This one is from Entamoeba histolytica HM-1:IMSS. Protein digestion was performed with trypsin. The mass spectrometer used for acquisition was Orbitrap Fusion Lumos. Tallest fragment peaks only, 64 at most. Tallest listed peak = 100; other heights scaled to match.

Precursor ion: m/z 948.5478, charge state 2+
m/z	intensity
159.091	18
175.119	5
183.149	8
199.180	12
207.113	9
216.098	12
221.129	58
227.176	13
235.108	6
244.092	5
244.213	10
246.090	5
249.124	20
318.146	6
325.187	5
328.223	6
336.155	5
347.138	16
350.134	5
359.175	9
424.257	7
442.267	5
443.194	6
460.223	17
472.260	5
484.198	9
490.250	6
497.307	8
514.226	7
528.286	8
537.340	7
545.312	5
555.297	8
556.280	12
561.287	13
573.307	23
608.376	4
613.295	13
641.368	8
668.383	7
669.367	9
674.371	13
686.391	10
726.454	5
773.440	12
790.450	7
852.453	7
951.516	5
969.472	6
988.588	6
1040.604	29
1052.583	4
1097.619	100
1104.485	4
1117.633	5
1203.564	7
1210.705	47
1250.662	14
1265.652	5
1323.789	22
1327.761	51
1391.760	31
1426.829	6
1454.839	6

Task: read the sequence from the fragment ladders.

Precursor record: m/z 948.5478 | charge 2+ | neutral mass 1895.081 Da.

We read the y series from the C-terminus, starting from water plus a proton (19.018):
y ion 490.250: +471.232 = an unread stretch
y ion 561.287: +71.037 = A
y ion 674.371: +113.084 = L/I
y ion 773.440: +99.069 = V
y ion 1040.604: +267.164 = an unread stretch
y ion 1097.619: +57.015 = G
y ion 1210.705: +113.086 = L/I
y ion 1323.789: +113.084 = L/I
y ion 1454.839: +131.050 = M
Last y ion to MH+: 441.25 = an unread stretch

b series, N-terminal end first, starting from the mass of a proton (1.007):
b2 227.176: +226.169 = a mass that would fit L/I + L/I
b3 328.223: +101.047 = T
b4 442.267: +114.044 = N
b5 573.307: +131.040 = M
b6 686.391: +113.084 = L/I

Together the steps give (226.169 Da)TNMLLG(267.164 Da)VLA(471.232 Da), with each open stretch written as its mass. Any L could be I.

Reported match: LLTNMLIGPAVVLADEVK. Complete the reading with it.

The gap of 226.169 is LL, calculated 226.168.
The gap of 267.164 is PAV, calculated 267.158.
The gap of 471.232 is DEVK, calculated 471.233.
Whole peptide: calculated 1895.080 Da, measured 1895.081.

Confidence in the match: 99%
Fragment matches: a2 199.180, int(TN) 216.098, b2 227.176, int(NM) 246.090, int(GPAV) 325.187, b3 328.223, int(TNM) 347.138, int(NML) 359.175, b4-H2O 424.257, b4 442.267, int(LTNM) 460.223, int(NMLI) 472.260, y4 490.250, a5 545.312, b5-H2O 555.297, b5-NH3 556.280, y5 561.287, b5 573.307, b6-H2O 668.383, b6-NH3 669.367, y6 674.371, b6 686.391, y7 773.440, y10 1040.604, y11 1097.619, y12 1210.705, y13 1323.789, y14 1454.839
Probably co-isolated: TFSFDQISSTTHVPIEYVEILIM(ox)R/3 at m/z 948.15, with y1 175.119, b2 249.124, b3 336.155, y6 790.450, y8 1052.583, y11 1391.760